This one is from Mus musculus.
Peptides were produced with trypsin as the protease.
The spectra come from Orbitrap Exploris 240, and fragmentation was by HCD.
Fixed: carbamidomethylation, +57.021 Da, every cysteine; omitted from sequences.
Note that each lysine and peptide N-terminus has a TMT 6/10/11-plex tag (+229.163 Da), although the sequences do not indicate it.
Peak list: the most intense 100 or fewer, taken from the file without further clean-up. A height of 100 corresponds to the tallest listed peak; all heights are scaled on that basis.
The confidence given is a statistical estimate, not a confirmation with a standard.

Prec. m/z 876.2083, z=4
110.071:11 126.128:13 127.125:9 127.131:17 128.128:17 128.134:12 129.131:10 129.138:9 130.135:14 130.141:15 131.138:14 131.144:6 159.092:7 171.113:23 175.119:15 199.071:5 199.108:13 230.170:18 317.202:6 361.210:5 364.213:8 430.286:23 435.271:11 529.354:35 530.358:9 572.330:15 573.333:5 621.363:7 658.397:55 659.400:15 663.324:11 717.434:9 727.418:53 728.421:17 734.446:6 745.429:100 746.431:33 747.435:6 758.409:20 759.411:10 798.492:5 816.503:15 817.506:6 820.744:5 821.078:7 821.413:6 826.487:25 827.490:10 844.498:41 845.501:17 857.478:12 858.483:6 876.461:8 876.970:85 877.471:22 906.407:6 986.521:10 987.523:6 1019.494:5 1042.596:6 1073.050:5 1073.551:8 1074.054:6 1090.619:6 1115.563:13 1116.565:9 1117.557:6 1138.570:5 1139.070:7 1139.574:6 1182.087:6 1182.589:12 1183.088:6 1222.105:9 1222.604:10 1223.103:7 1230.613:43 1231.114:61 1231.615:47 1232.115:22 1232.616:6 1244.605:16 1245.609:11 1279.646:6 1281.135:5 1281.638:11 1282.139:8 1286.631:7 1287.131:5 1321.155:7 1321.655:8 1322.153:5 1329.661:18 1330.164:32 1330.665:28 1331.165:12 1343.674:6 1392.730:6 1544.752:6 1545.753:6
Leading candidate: SLVESVPTPSMNKESNVEEEVWHFLR (prob. 99%)
Theoretical neutral mass: 3500.8016 Da
Error: +0.7 ppm
Intensity explained: 85%
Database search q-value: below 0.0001
Neutral mass: 3500.804 Da
Stretches of unproven order: N12-E14, S15-N16, F24-L25
Matched peaks: 110.071 = Imm-H | 126.128 = reporter ion | 127.125 = reporter ion | 127.131 = reporter ion | 128.128 = reporter ion | 128.134 = reporter ion | 129.131 = reporter ion | 129.138 = reporter ion | 130.135 = reporter ion | 130.141 = reporter ion | 131.138 = reporter ion | 131.144 = reporter ion | 159.092 = Imm-W | 171.113 = PT-CO internal | 175.119 = y(1) | 199.108 = PT internal | 230.170 = whole tag | 317.202 = b(1) | 430.286 = b(2) | 435.271 = y(3) | 529.354 = b(3) | 530.358 = b(3) 13C | 572.330 = y(4) | 573.333 = y(4) 13C | 658.397 = b(4) | 659.400 = b(4) 13C | 717.434 = a(5) | 727.418 = b(5)-H2O | 728.421 = b(5)-H2O 13C | 745.429 = b(5) | 746.431 = b(5) 13C | 747.435 = b(5) 13C2 | 758.409 = y(5) | 759.411 = y(5) 13C | 816.503 = a(6) | 817.506 = a(6) 13C | 820.744 = y(18)+++ | 821.078 = y(18)+++ 13C | 821.413 = y(18)+++ 13C2 | 826.487 = b(6)-H2O | 827.490 = b(6)-H2O 13C | 844.498 = b(6) | 845.501 = b(6) 13C | 857.478 = y(6) | 858.483 = y(6) 13C | 986.521 = y(7) | 987.523 = y(7) 13C | 1042.596 = b(8) | 1073.050 = y(15)++ | 1073.551 = y(15)++ 13C | 1074.054 = y(15)++ 13C2 | 1115.563 = y(8) | 1116.565 = y(8) 13C | 1138.570 = y(16)++ | 1139.070 = y(16)++ 13C | 1139.574 = y(16)++ 13C2 | 1182.087 = y(17)++ | 1182.589 = y(17)++ 13C | 1183.088 = y(17)++ 13C2 | 1222.105 = y(18)-NH3++ | 1222.604 = y(18)-NH3++ 13C | 1223.103 = y(18)-NH3++ 13C2 | 1230.613 = y(18)++ | 1231.114 = y(18)++ 13C | 1231.615 = y(18)++ 13C2 | 1232.115 = y(18)++ 13C3 | 1244.605 = y(9) | 1245.609 = y(9) 13C | 1281.135 = y(19)++ | 1281.638 = y(19)++ 13C | 1282.139 = y(19)++ 13C2 | 1321.155 = y(20)-NH3++ | 1321.655 = y(20)-NH3++ 13C | 1322.153 = y(20)-NH3++ 13C2 | 1329.661 = y(20)++ | 1330.164 = y(20)++ 13C | 1330.665 = y(20)++ 13C2 | 1331.165 = y(20)++ 13C3 | 1343.674 = y(10) | 1544.752 = y(12) | 1545.753 = y(12) 13C